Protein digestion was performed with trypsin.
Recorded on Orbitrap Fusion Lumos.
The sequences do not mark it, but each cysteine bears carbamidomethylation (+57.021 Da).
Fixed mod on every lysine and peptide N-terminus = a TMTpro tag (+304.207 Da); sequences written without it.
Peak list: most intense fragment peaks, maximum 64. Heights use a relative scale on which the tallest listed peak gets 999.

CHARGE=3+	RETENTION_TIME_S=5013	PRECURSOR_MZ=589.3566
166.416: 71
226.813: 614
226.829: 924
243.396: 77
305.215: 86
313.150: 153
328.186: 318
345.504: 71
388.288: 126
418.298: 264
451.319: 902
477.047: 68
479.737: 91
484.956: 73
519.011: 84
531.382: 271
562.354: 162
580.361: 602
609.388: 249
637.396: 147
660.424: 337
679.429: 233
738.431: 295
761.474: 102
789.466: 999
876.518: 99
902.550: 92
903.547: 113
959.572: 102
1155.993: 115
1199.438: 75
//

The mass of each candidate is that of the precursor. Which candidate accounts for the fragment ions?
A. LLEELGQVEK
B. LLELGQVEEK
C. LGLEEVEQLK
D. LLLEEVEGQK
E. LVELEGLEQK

Best fit: A
Matched b and y ions: 9 for A, 5 for B, 2 for C, 4 for D and 2 for E.

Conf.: confident, 99%
Assignments:
cleaved tag	305.215
b1	418.298
y1	451.319
b2	531.382
y2-H2O	562.354
y2	580.361
b3	660.424
y3	679.429
a4	761.474
b4	789.466
b5	902.550
b6	959.572